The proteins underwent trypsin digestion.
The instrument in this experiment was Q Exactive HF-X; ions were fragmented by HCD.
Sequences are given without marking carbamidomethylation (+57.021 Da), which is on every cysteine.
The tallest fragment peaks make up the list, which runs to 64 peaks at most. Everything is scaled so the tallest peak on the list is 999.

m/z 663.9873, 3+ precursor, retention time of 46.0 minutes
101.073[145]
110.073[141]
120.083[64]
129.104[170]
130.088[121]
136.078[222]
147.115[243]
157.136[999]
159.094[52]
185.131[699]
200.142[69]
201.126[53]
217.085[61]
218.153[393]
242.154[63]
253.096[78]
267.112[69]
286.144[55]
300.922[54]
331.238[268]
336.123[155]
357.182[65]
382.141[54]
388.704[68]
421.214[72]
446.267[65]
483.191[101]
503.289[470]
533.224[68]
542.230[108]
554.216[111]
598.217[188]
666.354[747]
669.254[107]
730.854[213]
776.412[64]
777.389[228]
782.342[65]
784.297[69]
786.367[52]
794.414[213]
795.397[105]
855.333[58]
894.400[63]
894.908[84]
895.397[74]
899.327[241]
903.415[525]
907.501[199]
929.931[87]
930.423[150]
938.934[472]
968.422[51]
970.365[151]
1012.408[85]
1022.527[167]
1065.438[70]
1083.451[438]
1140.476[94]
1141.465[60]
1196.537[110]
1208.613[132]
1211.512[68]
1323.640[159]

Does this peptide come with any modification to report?
No modification to report.

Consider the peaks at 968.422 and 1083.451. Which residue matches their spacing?
The two peaks differ by 115.029; this matches aspartate (D), residue mass 115.027.

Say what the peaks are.
101.073 immonium Q, 110.073 immonium H, 129.104 y1-H2O, 130.088 y1-NH3, 136.078 immonium Y, 147.115 y1, 157.136 a2, 159.094 immonium W, 185.131 b2, 200.142 y2-H2O, 201.126 y2-NH3, 217.085 int. SE, 218.153 y2, 242.154 int. LQ, 253.096 int. HD, 267.112 int. EH, 286.144 int. GDI, 331.238 y3, 336.123 int. YGD, 357.182 int. DLQ, 382.141 int. EHD, 388.704 y7-H2O²⁺, 446.267 y4, 483.191 int. SEEH, 503.289 y5, 533.224 b9-H2O²⁺, 542.230 b9²⁺, 666.354 y6, 730.854 y12²⁺, 777.389 y7-NH3, 782.342 b7, 786.367 y13-H2O²⁺, 794.414 y7, 894.908 y15-NH3²⁺, 903.415 y15²⁺, 907.501 y8, 929.931 y16-H2O²⁺, 930.423 y16-NH3²⁺, 938.934 y16²⁺, 968.422 b8, 1022.527 y9, 1065.438 b9-H2O, 1083.451 b9, 1196.537 b10, 1208.613 y10, 1323.640 y11

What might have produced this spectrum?
IASEEHDWDLQYGDIAK
Chance of being right: 99%
Close rivals: none

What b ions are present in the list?
b2, b7, b8, b9 and b10.